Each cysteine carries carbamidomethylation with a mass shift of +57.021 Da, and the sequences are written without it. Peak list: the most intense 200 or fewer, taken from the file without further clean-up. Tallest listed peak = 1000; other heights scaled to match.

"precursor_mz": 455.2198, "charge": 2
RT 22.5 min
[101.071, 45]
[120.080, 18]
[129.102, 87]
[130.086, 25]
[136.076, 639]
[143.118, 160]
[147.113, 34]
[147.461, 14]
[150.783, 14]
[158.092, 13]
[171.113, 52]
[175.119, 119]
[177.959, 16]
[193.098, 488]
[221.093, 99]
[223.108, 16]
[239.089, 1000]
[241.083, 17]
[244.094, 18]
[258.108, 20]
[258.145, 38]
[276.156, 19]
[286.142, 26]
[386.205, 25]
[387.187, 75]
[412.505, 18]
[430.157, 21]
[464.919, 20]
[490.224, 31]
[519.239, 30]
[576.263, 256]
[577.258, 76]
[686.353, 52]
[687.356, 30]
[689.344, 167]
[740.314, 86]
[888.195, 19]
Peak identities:
y1 +K	147.113
y2 +E	276.156
y4 +DQ	519.239
y5 +G	576.263
y6 +L	689.344
b2 +GY	221.093
y1-H2O	129.102
y1-NH3	130.086
y2-H2O	258.145
y3-H2O	386.205
y3-NH3	387.187
a2	193.098
int(LG-CO)	143.118
int(LG)	171.113
int(DQ)	244.094
int(QE)	258.108
int(LGD)	286.142
int(GDQE)	430.157
imm. Q	101.071
imm. Y	136.076
Best candidate: GYLGDQEK
Confidence in the match: 99%
Mods: none
Molecular formula: C39H60N10O15
Monoisotopic mass: 908.4240 Da
Mass error: +1.2 ppm
Bonds covered: 5 of 7

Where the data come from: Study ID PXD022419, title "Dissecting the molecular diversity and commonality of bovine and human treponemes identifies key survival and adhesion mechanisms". Recorded for this sample: organism: Treponema pedis; material: cell pellet. Protein digestion was performed with trypsin. Run on Q Exactive.